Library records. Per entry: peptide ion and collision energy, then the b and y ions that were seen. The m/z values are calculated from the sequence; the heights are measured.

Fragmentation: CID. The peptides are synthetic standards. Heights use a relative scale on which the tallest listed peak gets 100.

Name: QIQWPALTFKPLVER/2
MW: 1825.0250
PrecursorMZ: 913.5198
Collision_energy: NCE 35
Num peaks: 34
304.162 1 y2+
370.208 7 b3+
403.230 1 y3+
495.293 1 y8++
516.314 1 y4+
556.288 6 b4+
587.353 1 y10++
607.340 1 b10++
613.367 26 y5+
635.880 17 y11++
653.341 2 b5+
712.408 1 b12++
724.378 2 b6+
728.919 17 y12++
741.462 8 y6+
792.948 16 y13++
826.464 2 b14++
837.462 5 b7+
849.490 7 y14++
888.530 11 y7+
938.509 2 b8+
989.578 21 y8+
1085.578 3 b9+
1102.662 8 y9+
1173.699 7 y10+
1213.673 2 b10+
1270.752 100 y11+
1310.726 1 b11+
1423.810 1 b12+
1456.831 14 y12+
1522.878 1 b13+
1584.890 5 y13+
1651.921 3 b14+
1697.974 1 y14+

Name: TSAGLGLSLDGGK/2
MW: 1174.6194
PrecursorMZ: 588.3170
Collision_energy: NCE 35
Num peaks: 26
189.087 3 b2+
204.134 1 y2+
260.124 1 b3+
261.156 6 y3+
317.146 2 b4+
345.195 1 y7++
376.183 7 y4+
430.230 22 b5+
430.248 22 y9++
487.251 4 b6+
489.267 8 y5+
494.277 19 y11++
537.793 3 y12++
576.299 37 y6+
600.335 5 b7+
687.367 4 b8+
689.383 17 y7+
746.404 100 y8+
800.451 3 b9+
859.488 10 y9+
915.478 6 b10+
916.510 24 y10+
972.500 1 b11+
987.547 20 y11+
1029.521 1 b12+
1074.579 1 y12+

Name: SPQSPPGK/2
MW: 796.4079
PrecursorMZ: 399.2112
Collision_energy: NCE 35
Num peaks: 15
147.113 4 y1+
185.092 23 b2+
199.624 8 y4++
204.134 10 y2+
243.140 1 y5++
301.187 26 y3+
307.169 24 y6++
313.151 11 b3+
355.695 100 y7++
485.272 79 y5+
497.235 11 b5+
594.288 4 b6+
613.330 46 y6+
651.310 7 b7+
710.383 1 y7+

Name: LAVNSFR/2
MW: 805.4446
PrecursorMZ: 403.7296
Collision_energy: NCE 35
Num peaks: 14
175.119 2 y1+
185.128 52 b2+
262.135 1 y4++
284.197 14 b3+
311.669 27 y5++
322.187 6 y2+
347.188 2 y6++
398.240 1 b4+
409.219 14 y3+
485.272 1 b5+
523.262 61 y4+
622.331 100 y5+
632.340 1 b6+
693.368 18 y6+

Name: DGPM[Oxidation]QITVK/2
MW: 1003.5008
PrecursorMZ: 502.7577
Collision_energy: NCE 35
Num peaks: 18
147.113 6 y1+
173.056 1 b2+
246.181 14 y2+
270.108 1 b3+
347.229 47 y3+
368.207 1 y6++
416.733 100 y7++
417.144 100 b4+
445.244 24 y8++
460.313 19 y4+
545.202 4 b5+
588.372 24 y5+
658.286 8 b6+
735.407 7 y6+
759.334 4 b7+
832.460 3 y7+
858.403 6 b8+
889.481 1 y8+